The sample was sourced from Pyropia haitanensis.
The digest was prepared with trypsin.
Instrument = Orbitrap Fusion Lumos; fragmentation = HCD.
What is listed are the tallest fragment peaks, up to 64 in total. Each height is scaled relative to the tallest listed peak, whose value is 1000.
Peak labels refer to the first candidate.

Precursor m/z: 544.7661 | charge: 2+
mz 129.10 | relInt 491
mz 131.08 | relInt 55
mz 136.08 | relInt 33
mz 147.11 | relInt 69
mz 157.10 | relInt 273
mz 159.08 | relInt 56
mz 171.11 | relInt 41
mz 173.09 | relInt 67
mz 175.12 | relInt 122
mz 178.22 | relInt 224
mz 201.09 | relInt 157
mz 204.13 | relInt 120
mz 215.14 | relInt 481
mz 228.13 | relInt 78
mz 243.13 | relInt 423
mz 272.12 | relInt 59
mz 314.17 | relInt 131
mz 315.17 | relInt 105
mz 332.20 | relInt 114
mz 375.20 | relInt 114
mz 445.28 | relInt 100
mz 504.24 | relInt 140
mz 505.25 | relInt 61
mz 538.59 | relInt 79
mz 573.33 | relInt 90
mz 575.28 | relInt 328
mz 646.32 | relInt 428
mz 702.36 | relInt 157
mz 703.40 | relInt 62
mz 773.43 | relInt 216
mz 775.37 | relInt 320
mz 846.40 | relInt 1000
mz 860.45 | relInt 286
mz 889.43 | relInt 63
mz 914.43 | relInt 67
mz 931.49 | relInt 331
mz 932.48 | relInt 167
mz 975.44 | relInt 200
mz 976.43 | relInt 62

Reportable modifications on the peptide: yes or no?
The answer is no.

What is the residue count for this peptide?
Peptide length = 10 residues.

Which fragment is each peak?
| m/z | ion |
|---|---|
| 846.40 | y8 |
| 215.14 | a2 |
| 646.32 | y6 |
| 243.13 | b2 |
| 575.28 | y5 |
| 975.44 | y9 |
| 201.09 | int(EA) |
| 504.24 | y4 |
| 314.17 | b3 |
| 175.12 | y1 |
| 375.20 | y3 |
| 173.09 | int(EA-CO) |

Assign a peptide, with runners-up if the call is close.
LEAEAAEAER
ID confidence: 99%
Likely co-fragmented peptide: GVASAEQIQGK, 2+, precursor 544.29. Ions: y1 147.11, b2 157.10, y2 204.13, b3 228.13, y3 332.20, y4 445.28, y8 860.45